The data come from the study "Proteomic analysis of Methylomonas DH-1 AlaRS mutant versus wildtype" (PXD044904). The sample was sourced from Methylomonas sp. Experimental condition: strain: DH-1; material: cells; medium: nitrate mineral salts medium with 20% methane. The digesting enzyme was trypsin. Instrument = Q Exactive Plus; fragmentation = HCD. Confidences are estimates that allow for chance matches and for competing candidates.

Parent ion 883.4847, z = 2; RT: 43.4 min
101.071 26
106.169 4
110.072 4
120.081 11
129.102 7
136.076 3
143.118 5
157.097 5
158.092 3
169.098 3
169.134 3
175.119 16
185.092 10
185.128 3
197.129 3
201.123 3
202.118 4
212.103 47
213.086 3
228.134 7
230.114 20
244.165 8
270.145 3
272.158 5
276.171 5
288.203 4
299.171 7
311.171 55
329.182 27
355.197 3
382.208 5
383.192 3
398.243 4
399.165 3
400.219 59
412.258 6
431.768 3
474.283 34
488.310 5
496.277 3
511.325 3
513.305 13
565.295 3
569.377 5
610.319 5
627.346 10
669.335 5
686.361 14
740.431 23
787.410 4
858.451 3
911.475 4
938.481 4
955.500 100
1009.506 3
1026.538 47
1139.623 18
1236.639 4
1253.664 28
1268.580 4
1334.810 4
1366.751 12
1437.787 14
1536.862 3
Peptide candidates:
* [Carbamidomethyl]-ATVALNLAPATPDWLR (confidence 65%)
Measured neutral mass: 1764.955 Da
Matched peaks: 101.071: a1, 158.092: y1-NH3, 169.098: internal AP, 175.119: y1, 185.092: internal PD-CO, 185.128: internal AL, 201.123: internal TV, 202.118: a2, 212.103: b2-H2O, 213.086: internal PD, 228.134: internal LN, 230.114: b2, 270.145: internal PAT, 272.158: internal TVA, 288.203: y2, 299.171: internal ALN, 311.171: b3-H2O, 329.182: b3, 382.208: b4-H2O, 398.243: internal VALN, 399.165: internal PDW, 400.219: b4, 412.258: internal ALNL, 474.283: y3, 513.305: b5, 610.319: b6-NH3, 627.346: b6, 669.335: y5-NH3, 686.361: y5, 740.431: b7, 787.410: y6, 858.451: y7, 938.481: y8-NH3, 955.500: y8, 1009.506: y9-NH3, 1026.538: y9, 1139.623: y10, 1236.639: y11-NH3, 1253.664: y11, 1366.751: y12, 1437.787: y13, 1536.862: y14